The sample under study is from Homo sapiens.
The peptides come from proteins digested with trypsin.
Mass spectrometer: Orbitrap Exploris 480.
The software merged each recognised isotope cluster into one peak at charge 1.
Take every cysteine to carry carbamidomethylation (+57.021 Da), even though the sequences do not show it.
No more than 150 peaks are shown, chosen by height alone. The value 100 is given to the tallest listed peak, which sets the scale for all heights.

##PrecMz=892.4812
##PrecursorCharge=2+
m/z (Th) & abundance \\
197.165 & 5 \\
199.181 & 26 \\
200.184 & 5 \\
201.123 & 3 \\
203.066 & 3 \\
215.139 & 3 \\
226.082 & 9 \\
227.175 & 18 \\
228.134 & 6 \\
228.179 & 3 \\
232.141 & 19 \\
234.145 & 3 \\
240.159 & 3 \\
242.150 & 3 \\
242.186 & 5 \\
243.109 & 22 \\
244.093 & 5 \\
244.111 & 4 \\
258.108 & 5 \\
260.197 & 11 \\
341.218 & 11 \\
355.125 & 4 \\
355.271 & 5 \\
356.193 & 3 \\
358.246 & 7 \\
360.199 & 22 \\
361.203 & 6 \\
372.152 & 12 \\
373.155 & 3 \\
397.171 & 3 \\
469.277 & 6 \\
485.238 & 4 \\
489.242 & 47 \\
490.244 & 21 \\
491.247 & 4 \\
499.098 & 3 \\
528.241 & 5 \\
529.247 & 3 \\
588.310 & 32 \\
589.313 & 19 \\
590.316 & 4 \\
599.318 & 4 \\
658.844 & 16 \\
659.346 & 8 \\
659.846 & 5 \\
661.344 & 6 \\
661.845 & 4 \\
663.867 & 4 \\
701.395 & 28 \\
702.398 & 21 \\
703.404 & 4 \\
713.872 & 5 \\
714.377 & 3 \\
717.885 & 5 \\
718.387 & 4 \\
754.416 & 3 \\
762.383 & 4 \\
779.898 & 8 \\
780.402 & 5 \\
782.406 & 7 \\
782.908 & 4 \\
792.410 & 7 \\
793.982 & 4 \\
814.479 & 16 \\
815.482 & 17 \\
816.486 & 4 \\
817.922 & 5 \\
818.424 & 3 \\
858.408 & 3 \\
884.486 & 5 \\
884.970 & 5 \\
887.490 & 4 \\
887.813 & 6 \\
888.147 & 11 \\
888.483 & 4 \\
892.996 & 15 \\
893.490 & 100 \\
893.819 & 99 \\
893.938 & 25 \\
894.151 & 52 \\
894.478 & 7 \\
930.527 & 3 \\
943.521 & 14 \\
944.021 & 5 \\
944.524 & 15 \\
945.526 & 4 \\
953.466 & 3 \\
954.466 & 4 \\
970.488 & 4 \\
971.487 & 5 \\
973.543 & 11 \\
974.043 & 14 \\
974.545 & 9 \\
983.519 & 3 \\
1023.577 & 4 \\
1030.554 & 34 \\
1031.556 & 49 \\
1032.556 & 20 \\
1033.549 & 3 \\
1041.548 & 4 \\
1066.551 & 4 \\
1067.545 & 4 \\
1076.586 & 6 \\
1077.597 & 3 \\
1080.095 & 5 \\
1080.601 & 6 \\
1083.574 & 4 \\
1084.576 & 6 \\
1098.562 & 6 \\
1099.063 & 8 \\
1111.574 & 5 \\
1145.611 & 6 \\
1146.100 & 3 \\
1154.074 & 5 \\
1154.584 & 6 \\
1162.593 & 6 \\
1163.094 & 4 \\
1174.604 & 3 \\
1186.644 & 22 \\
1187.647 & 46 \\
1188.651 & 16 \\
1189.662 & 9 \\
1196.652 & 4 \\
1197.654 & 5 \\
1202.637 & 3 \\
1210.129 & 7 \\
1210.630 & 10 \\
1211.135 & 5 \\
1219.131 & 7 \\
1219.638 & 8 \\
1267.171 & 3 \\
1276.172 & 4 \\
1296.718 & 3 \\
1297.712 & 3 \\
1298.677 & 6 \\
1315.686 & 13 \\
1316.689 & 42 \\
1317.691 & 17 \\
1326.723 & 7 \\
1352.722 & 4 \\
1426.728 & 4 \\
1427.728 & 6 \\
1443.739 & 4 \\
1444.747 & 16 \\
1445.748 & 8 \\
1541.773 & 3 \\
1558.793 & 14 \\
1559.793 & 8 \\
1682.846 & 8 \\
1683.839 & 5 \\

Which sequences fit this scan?
1. LLNQEK(fo)SELLVEQGR, probability 90%

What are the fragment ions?
199.181 is a2 | 200.184 is a2 iso1 | 227.175 is b2 | 228.179 is b2 iso1 | 232.141 is y2 | 341.218 is b3 | 356.193 is int(LNQ) | 360.199 is y3 | 361.203 is y3 iso1 | 372.152 is int(NQE) | 373.155 is int(NQE) iso1 | 469.277 is b4 | 485.238 is int(LNQE) | 489.242 is y4 | 490.244 is y4 iso1 | 491.247 is y4 iso2 | 528.241 is int(NQEK(fo)) | 529.247 is int(NQEK(fo)) iso1 | 588.310 is y5 | 589.313 is y5 iso1 | 590.316 is y5 iso2 | 701.395 is y6 | 702.398 is y6 iso1 | 703.404 is y6 iso2 | 754.416 is b6 | 814.479 is y7 | 815.482 is y7 iso1 | 816.486 is y7 iso2 | 943.521 is y8 | 944.524 is y8 iso1 | 945.526 is y8 iso2 | 953.466 is b8-NH3 | 970.488 is b8 | 971.487 is b8 iso1 | 1030.554 is y9 | 1066.551 is b9-NH3 | 1067.545 is b9-NH3 iso1 | 1083.574 is b9 | 1186.644 is y10 | 1196.652 is b10 | 1197.654 is b10 iso1 | 1315.686 is y11 | 1426.728 is y12-NH3 | 1427.728 is y12-NH3 iso1 | 1443.739 is y12

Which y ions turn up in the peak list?
y2, y3, y4, y5, y6, y7, y8, y9, y10, y11 and y12.

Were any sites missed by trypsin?
Zero missed sites.